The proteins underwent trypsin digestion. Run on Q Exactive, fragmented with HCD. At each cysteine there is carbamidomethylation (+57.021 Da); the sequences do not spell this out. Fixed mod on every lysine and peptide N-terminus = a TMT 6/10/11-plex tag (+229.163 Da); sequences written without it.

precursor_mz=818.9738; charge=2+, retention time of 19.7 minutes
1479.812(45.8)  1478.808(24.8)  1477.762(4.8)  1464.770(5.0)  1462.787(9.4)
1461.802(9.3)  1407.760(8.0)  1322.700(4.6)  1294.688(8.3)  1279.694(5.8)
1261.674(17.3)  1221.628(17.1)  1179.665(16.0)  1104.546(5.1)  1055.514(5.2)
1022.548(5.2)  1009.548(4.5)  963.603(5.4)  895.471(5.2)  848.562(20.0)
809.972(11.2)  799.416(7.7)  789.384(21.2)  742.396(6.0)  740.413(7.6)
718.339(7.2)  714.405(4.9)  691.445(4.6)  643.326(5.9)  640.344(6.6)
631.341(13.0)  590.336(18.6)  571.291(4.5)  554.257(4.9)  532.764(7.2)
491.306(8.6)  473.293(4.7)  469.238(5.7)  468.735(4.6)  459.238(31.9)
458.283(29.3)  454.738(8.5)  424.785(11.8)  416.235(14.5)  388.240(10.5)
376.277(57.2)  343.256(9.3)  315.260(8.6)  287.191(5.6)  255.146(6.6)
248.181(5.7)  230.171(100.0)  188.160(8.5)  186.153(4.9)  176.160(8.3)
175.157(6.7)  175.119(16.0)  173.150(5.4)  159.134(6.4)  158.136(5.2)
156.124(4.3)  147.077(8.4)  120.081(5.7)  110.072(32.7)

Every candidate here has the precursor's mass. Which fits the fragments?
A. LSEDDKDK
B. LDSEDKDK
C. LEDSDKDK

Choose B, LDSEDKDK. Matched b and y fragment ions: 9 for A, 11 for B and 9 for C.

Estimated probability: 99%
Fragment assignments:
376.28	y1+
491.31	y2+
848.56	y3+
1179.67	y6+
590.34	y6++
1294.69	y7+
343.26	b1+
458.28	b2+
789.38	b5+
1261.67	b7+
631.34	b7++
473.29	y2-H2O+
315.26	a1+
809.97	precursor-H2O++
230.17	intact tag